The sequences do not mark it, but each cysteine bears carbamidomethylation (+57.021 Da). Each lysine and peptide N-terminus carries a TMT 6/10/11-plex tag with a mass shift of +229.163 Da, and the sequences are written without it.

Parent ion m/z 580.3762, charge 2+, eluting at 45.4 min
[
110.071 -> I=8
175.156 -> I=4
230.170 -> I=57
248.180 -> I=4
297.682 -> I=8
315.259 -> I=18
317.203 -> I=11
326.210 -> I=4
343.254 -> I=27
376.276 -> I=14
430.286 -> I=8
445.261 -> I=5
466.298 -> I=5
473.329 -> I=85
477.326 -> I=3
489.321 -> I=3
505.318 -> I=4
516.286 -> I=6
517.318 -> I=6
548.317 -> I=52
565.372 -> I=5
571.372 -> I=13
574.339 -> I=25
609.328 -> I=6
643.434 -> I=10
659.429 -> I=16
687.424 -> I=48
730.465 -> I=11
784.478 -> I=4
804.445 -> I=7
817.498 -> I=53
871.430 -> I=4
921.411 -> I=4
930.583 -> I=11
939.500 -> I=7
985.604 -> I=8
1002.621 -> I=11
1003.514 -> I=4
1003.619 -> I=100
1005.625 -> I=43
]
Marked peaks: 230.170 cleaved tag, 315.259 a1+, 343.254 b1+, 376.276 y1+, 430.286 b2+, 473.329 y2+, 489.321 a3+, 517.318 b3+, 571.372 prec-H2O++, 574.339 b4+, 643.434 y4+, 659.429 a5+, 687.424 b5+, 730.465 y5+, 784.478 b6+, 817.498 y6+
Potential peptides:
1. LSSGLPK: 55%
2. LSSGPLK: 20%
3. another sequence or form: 25%
These differ by one swap of neighbours.
Precursor neutral mass: 1158.738 Da

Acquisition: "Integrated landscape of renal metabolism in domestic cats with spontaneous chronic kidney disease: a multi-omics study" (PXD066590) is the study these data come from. Organism of origin: Felis catus. Experimental condition: material: kidney medulla. Enzymatic digestion was performed using trypsin. Spectrometer: Orbitrap Fusion Lumos.